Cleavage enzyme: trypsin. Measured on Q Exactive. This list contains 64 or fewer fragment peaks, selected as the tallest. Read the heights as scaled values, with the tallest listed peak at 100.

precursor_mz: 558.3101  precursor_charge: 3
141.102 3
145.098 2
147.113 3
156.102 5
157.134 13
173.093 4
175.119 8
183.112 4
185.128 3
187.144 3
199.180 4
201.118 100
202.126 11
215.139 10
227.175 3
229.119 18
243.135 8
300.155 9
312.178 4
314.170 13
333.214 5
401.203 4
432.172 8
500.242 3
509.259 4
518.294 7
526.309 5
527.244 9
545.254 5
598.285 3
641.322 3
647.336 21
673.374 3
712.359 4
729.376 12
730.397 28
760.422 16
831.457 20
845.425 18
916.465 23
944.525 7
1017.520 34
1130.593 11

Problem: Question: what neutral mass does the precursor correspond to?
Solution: 1671.908 Da, obtained as 3 × (m/z − 1.00728).

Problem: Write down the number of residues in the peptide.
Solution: It has 16 residues.

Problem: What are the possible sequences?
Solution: {"INTTDIALAIENASVK": "98%"}

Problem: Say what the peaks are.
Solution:
ion	m/z
y1	147.113
int. DIA	300.155
int. AIE	314.170
y3	333.214
int. TDIA	401.203
int. NTTD	432.172
y5	518.294
b5-H2O	527.244
b5	545.254
b6-NH3	641.322
y6	647.336
b7-NH3	712.359
b7	729.376
y7	760.422
y8	831.457